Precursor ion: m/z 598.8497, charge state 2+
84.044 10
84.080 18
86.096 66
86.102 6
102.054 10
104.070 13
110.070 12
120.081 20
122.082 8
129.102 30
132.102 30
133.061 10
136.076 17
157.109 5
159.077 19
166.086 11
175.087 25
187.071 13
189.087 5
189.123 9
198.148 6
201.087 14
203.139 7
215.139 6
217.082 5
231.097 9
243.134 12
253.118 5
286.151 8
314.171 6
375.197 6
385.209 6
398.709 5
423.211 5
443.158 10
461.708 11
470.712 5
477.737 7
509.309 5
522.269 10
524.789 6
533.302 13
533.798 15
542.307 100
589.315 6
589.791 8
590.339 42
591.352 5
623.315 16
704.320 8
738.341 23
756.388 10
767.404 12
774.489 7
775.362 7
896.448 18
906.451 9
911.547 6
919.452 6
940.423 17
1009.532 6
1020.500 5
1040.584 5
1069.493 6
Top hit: REHPLYLRL, probability 0.99
Formula: C55H89N17O13; Theoretical neutral mass: 1195.6826 Da; Mass error: +1.9 ppm; Share of listed intensity explained: 29%; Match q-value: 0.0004; Protein: Ras association domain-containing protein 3 (RASSF3, Q86WH2)
Matched peaks:
imm. E-H2O: 84.044
imm. L/I: 86.096
imm. E: 102.054
imm. H: 110.070
y(1): 132.102
imm. Y: 136.076
b(2): 286.151
b(6)²⁺: 398.709
b(3): 423.211
b(8)-NH3²⁺: 524.789
b(8)²⁺: 533.302
precursor-NH3²⁺: 590.339
y(6): 774.489
y(7): 911.547
y(8): 1040.584

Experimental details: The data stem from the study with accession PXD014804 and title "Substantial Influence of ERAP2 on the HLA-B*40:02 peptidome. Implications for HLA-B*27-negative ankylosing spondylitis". Taxon: Homo sapiens. Recorded for this sample: strain: HMy2.C1R transfected with HLA-B*40:02; material: B lymphoblastoid cells; extract: HLA class I-bound peptides (W6/32 immunoaffinity, acid elution). The samples were not digested with a protease. MS instrument: Q Exactive | fragmentation: HCD.